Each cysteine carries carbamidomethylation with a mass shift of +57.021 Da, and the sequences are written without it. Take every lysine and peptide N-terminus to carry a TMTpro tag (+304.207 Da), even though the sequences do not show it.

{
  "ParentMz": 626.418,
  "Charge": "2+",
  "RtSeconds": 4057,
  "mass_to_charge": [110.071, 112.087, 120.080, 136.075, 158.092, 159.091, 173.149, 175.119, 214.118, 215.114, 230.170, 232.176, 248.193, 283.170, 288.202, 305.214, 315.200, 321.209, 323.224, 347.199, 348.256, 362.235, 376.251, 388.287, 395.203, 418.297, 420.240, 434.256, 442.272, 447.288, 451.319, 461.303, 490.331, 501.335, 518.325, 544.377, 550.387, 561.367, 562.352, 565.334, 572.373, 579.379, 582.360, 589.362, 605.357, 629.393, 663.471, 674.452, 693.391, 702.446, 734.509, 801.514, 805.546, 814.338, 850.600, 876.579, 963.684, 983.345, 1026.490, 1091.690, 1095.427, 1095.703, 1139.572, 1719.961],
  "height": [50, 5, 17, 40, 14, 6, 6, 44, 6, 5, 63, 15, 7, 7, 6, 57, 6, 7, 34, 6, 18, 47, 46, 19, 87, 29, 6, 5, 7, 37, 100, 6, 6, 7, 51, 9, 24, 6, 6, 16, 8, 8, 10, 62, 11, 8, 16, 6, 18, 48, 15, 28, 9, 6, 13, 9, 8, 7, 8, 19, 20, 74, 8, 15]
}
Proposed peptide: AAAALVK (confident, 99%)
Modifications: only the fixed ones | Share of listed intensity explained: 40% | Cleavages seen: 6 of 6 | Taxon: Mus musculus | Precursor neutral mass: 1250.821 Da | Residues whose order the peaks leave open: none
Fragment assignments: {"214.12": "int. AAA", "305.21": "tag ion", "348.26": "a_1", "376.25": "b_1", "447.29": "b_2", "451.32": "y_1", "490.33": "a_3", "518.33": "b_3", "550.39": "y_2", "561.37": "a_4", "589.36": "b_4", "663.47": "y_3", "674.45": "a_5", "702.45": "b_5", "734.51": "y_4", "801.51": "b_6", "805.55": "y_5", "876.58": "y_6"}

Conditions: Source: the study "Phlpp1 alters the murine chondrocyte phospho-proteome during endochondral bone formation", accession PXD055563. The specimen is from Mus musculus. Recorded for this sample: material: chondrocytes; extract: total protein (unenriched); fraction: 03. enzyme=trypsin. MS used: Orbitrap Fusion Lumos.